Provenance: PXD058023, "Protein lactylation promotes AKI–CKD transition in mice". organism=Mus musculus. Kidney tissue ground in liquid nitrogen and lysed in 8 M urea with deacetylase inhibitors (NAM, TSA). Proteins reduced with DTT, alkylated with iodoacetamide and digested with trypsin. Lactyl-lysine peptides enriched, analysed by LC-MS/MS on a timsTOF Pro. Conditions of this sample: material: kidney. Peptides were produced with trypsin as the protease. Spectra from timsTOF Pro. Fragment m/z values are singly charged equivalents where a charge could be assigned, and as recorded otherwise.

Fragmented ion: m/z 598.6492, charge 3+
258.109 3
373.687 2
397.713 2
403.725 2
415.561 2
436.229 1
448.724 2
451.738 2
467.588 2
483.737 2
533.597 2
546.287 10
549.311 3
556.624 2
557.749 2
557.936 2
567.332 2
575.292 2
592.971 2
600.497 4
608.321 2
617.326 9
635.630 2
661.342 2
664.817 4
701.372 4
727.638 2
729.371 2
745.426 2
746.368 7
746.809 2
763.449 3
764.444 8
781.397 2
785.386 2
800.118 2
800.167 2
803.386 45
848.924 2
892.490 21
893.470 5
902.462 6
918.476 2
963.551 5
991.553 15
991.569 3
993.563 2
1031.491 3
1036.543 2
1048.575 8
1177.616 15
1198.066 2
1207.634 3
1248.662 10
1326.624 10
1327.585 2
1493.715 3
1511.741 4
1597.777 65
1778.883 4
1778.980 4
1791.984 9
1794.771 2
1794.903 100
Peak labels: 258.109 -> int GEA; 373.687 -> y6++; 436.229 -> b4+; 451.738 -> y8++; 546.287 -> y4+; 549.311 -> b5+; 592.971 -> precursor-NH3+++; 617.326 -> y5+; 745.426 -> b6-H2O+; 746.368 -> y6+; 763.449 -> b6+; 785.386 -> y7-H2O+; 803.386 -> y7+; 892.490 -> b7+; 902.462 -> y8+; 991.553 -> b8+; 1031.491 -> y9+; 1048.575 -> b9+; 1177.616 -> b10+; 1248.662 -> b11+
Ranking: {"AQHVLK[hydroxyisobutyryl]EVGEALEER": 0.90}
Calculated mass: 1792.9319 Da
Intensity explained: 37%
Backbone bonds with an ion: 8 of 14
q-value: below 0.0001
Protein: Coiled-coil domain-containing protein 127 (Ccdc127, Q3TC33)
Residues the ladder does not order: A1-V4, L12-R15